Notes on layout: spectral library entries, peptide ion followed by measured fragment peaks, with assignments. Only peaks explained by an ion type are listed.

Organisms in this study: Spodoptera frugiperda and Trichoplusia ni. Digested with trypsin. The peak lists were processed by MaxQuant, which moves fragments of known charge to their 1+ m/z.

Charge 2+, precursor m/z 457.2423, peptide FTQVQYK
766.411 <638> y6
749.385 <38> y6-NH3
748.400 <39> y6-H2O
665.363 <460> y5
648.337 <367> y5-NH3
537.304 <346> y4
519.258 <38> int QVQY
448.241 <26> precursor-H2O^2
438.235 <209> y3
421.208 <226> y3-NH3
420.225 <123> y3-H2O
391.198 <20> int VQY
377.183 <34> b3
375.196 <13> y6-NH3^2
359.171 <61> b3-H2O
356.193 <96> int QVQ
329.182 <50> int TQV
310.176 <306> y2
292.166 <30> y2-H2O
292.129 <29> int QY
264.135 <22> int QY-CO
249.124 <114> b2
231.113 <66> b2-H2O
230.114 <133> int TQ
228.135 <109> int QV
221.129 <411> a2
212.103 <24> int TQ-H2O
200.140 <30> int QV-CO
147.113 <81> y1
136.076 <30> Y immonium
130.087 <40> y1-NH3
129.102 <60> y1-H2O
120.081 <999> F immonium
Posterior probability: 99%

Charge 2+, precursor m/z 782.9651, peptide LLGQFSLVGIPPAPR
1338.747 <272> y13
1153.672 <250> y11
1006.599 <236> y10
919.576 <202> y9
806.489 <365> y8
707.419 <486> y7
650.394 <52> y6
537.315 <999> y5
520.287 <70> y5-NH3
299.173 <56> int LGQ
272.172 <87> y2
227.176 <175> b2
199.181 <84> a2
175.119 <62> y1
120.081 <88> F immonium
Posterior probability: 99%